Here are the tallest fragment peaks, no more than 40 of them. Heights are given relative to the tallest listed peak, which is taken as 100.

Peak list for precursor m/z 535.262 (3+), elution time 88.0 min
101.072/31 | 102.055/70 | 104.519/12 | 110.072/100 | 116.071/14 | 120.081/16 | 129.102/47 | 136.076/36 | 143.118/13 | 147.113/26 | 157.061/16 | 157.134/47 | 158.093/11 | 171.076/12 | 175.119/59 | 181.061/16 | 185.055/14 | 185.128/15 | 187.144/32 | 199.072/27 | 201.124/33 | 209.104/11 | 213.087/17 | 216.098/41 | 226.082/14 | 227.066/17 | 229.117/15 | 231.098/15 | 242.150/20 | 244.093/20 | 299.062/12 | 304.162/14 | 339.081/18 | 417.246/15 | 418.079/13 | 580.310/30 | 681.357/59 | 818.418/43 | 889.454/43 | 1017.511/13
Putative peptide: NEETLQAHTYLER
Confidence in the match: 99%
Could also be: nothing close
PTMs: none | Calculated mass: 1602.7638 Da | Explained intensity: 63% | Backbone bonds with an ion: 9 of 12 | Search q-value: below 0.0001 | From protein: Uracil phosphoribosyltransferase (upp, Q7WMM5) | Organism: Bordetella bronchiseptica | Order not fixed by the main ion series: N1-E2, E3-L5
Ions assigned: {"y1": 175.119, "y2": 304.162, "y3": 417.246, "y4": 580.310, "y5": 681.357, "y6": 818.418, "y7": 889.454, "y8": 1017.511, "b2": 244.093, "y1-NH3": 158.093, "b2-H2O": 226.082, "b2-NH3": 227.066, "a2": 216.098, "internal AH": 209.104, "internal ET-H2O": 213.087, "internal ET": 231.098, "internal LQ": 242.150, "imm Q": 101.072, "imm E": 102.055, "imm H": 110.072, "imm Y": 136.076}

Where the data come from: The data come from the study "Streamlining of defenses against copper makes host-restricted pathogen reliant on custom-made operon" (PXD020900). Origin (species): Bordetella bronchiseptica. Peptides were produced with trypsin as the protease. Which instrument? Q Exactive.